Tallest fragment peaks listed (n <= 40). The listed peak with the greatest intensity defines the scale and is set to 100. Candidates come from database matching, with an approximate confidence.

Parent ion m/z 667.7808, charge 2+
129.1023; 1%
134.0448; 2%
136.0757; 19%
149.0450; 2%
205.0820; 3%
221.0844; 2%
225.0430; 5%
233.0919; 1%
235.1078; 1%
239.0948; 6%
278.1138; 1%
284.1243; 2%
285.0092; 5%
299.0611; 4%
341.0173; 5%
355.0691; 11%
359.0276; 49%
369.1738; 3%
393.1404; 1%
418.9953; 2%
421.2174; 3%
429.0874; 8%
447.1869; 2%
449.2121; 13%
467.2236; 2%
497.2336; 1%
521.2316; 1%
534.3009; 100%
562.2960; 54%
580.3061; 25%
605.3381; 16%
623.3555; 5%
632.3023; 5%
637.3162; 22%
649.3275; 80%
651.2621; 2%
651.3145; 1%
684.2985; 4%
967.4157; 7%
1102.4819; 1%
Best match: YNDKYPADYAD
Conf.: high
PTMs: none
Formula: C60H79N13O22
Matched intensity: 9%
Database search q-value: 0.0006
Peptide ends: one end was not made by the enzyme
Fragment ions:
129.1023; 1% none
134.0448; 2% y1
136.0757; 19% Y immonium
149.0450; 2% none
205.0820; 3% y2
221.0844; 2% none
225.0430; 5% none
233.0919; 1% none
235.1078; 1% none
239.0948; 6% none
278.1138; 1% b2
284.1243; 2% none
285.0092; 5% none
299.0611; 4% none
341.0173; 5% none
355.0691; 11% none
359.0276; 49% none
369.1738; 3% none
393.1404; 1% b3
418.9953; 2% none
421.2174; 3% none
429.0874; 8% none
447.1869; 2% none
449.2121; 13% none
467.2236; 2% none
497.2336; 1% none
521.2316; 1% b4
534.3009; 100% none
562.2960; 54% none
580.3061; 25% none
605.3381; 16% none
623.3555; 5% none
632.3023; 5% none
637.3162; 22% none
649.3275; 80% none
651.2621; 2% y6
651.3145; 1% none
684.2985; 4% b5
967.4157; 7% b8
1102.4819; 1% none

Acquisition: The biological material was derived from Nitrososphaera viennensis EN76. Sample conditions: strain: EN76; material: membrane fraction; medium: freshwater medium with ammonium chloride and pyruvate; setting: continuous bioreactor culture; extract: n-dodecyl-beta-D-maltoside solubilised membrane proteins, gel bands. Protein cleavage by trypsin. Acquisition instrument: Q Exactive HF. Multiply charged fragments may be listed at their singly charged m/z, since the data were charge-deconvoluted.